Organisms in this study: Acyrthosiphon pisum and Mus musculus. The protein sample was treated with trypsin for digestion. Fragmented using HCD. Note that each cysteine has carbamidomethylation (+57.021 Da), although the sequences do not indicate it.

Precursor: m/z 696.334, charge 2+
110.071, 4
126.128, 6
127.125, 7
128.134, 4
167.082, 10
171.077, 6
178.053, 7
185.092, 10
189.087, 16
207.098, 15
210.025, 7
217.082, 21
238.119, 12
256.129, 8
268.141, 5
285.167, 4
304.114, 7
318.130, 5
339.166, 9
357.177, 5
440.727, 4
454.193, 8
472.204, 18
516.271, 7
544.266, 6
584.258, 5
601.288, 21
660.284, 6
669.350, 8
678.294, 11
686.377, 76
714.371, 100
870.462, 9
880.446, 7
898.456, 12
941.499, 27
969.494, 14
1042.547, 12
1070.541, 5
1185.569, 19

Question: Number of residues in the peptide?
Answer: The peptide is 13 residues long.

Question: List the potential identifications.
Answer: QRCVGLPSATDTS (high, 99%)

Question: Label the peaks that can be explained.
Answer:
int(PS-H2O)	167.082
int(PS)	185.092
y2-H2O	189.087
y2	207.098
int(TD)	217.082
int(PSA-H2O)	238.119
int(PSA)	256.129
b2-NH3	268.141
b2	285.167
y3-H2O	304.114
int(TDT)	318.130
int(PSAT)	357.177
b8-H2O^2+	440.727
int(PSATD)	472.204
a4	516.271
b4	544.266
b5-NH3	584.258
b5	601.288
y7-H2O	660.284
y7	678.294
a6	686.377
b6	714.371
a8	870.462
b8-H2O	880.446
b8	898.456
a9	941.499
b9	969.494
a10	1042.547
b10	1070.541
b11	1185.569

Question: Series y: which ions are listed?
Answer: y2 and y7.

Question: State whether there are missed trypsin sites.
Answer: Count: 1. Location: after R2.

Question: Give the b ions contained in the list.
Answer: b2, b4, b5, b6, b8, b9, b10 and b11.